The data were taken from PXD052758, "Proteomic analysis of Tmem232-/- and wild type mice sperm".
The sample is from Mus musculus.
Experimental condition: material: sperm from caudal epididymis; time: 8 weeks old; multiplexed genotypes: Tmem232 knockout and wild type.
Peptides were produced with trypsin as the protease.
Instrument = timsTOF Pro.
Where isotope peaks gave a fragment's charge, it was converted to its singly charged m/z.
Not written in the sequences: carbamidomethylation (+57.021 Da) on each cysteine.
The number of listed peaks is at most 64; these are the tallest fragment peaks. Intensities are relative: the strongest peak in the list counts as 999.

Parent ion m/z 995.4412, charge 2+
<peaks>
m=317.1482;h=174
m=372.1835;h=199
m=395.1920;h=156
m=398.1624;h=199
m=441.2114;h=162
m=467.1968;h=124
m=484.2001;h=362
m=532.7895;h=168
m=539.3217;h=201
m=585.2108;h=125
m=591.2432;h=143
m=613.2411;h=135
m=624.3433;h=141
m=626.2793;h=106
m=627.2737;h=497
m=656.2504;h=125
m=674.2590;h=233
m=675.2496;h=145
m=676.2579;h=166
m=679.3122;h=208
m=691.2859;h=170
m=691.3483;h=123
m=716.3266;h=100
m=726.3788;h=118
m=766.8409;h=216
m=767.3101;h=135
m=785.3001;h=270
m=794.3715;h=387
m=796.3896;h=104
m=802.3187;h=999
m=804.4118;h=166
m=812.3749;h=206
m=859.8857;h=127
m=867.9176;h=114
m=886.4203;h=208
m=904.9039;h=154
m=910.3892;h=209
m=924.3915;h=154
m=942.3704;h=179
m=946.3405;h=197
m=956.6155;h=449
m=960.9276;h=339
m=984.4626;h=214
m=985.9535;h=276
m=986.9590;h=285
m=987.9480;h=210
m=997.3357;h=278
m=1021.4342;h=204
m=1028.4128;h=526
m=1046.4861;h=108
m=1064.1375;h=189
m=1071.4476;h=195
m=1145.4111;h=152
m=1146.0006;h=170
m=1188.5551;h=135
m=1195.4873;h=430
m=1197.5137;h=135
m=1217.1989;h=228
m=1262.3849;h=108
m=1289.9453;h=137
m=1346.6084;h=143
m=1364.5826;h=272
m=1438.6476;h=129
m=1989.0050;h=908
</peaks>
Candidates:
1. NLSFWDAPLGSSYMCNK 0.60
Neutral mass: 1988.868 Da
Matched peaks: 802.3187 [y6] | 785.3001 [y6-NH3] | 1188.5551 [b11] | 1438.6476 [b13]